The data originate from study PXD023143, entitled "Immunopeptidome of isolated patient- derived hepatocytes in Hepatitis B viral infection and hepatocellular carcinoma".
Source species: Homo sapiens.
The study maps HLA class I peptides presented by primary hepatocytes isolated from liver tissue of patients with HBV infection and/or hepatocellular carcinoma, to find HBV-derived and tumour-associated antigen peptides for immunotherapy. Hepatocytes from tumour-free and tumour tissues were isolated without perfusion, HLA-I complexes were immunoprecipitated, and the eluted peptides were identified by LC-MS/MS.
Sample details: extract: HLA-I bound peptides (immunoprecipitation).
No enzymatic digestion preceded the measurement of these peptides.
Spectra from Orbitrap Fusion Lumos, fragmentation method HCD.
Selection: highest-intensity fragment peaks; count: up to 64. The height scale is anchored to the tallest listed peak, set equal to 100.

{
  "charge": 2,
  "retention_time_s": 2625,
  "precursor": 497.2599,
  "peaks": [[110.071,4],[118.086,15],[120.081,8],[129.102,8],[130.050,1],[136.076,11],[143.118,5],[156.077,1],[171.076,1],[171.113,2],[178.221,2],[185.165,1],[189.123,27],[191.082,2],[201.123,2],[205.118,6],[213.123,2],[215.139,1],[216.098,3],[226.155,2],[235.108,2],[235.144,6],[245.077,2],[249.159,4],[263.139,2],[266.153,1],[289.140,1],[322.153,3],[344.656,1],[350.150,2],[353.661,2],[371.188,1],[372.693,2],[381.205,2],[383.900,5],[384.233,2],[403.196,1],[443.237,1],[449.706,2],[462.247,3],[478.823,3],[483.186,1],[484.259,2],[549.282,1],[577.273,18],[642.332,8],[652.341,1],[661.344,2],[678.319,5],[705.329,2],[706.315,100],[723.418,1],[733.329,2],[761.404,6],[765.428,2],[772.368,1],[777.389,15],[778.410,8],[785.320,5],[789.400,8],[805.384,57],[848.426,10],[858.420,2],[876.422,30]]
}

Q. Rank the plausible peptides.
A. SQARAQFSV (prob. 99%)

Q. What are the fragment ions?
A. y1 (118.086), y2 (205.118), b2 (216.098), b4 (443.237), b6 (642.332), b7 (789.400), b7-NH3 (772.368), b8-H2O (858.420), a7 (761.404), Imm-F (120.081)

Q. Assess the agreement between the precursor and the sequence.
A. The theoretical m/z is 497.2592, which gives an error of +1.3 ppm.

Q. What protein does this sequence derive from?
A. Tensin-1 (TNS1, Q9HBL0), residues 1264 to 1272.

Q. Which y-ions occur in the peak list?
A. y1 and y2.

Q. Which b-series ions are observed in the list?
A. b2, b4, b6 and b7.